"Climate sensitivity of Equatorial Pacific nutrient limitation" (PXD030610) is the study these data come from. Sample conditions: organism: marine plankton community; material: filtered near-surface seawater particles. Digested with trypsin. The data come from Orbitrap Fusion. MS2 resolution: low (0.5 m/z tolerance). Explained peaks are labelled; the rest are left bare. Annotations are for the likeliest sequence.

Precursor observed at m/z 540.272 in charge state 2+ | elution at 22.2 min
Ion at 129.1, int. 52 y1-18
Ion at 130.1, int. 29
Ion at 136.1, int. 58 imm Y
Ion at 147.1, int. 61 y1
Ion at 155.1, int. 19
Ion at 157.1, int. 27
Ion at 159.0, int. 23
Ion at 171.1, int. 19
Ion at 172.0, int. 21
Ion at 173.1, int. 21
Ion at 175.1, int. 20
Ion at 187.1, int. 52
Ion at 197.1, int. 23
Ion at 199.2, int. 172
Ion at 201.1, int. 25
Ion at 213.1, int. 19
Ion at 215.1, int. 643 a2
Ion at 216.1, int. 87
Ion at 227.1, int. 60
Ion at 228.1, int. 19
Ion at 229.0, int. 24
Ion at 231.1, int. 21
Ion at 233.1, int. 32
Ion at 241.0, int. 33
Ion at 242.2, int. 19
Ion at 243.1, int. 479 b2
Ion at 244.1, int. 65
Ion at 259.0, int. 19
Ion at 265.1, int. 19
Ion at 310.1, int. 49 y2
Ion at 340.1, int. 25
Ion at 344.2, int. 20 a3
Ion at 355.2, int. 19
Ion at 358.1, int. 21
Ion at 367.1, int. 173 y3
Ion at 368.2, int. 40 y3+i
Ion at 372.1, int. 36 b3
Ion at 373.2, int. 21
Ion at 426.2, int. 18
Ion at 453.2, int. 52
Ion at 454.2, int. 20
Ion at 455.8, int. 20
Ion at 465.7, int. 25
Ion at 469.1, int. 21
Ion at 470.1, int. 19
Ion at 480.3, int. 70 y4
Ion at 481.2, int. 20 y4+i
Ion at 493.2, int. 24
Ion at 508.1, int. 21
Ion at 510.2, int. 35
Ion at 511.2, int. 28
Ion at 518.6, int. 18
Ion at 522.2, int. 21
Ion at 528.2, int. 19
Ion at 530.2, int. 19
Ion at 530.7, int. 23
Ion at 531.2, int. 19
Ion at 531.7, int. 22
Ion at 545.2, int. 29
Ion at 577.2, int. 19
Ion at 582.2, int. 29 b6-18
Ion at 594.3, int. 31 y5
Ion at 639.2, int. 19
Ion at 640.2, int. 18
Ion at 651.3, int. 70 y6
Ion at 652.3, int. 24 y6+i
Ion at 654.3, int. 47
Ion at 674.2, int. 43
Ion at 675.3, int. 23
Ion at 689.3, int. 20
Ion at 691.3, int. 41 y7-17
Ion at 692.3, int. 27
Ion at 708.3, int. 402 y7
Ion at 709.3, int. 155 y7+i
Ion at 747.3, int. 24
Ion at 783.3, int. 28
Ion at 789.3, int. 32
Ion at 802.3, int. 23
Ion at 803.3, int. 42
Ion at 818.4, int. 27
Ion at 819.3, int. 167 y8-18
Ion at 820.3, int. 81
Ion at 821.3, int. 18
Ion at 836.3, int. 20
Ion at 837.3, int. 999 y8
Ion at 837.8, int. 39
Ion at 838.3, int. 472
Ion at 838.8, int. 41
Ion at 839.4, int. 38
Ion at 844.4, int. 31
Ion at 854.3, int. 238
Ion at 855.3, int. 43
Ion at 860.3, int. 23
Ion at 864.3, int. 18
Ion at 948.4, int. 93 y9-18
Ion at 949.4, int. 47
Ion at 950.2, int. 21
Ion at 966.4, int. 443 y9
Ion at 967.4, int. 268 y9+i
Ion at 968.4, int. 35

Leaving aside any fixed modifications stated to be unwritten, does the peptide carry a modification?
None.

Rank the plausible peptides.
IEEGGNLGYK - 99%

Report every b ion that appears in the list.
b2 and b3.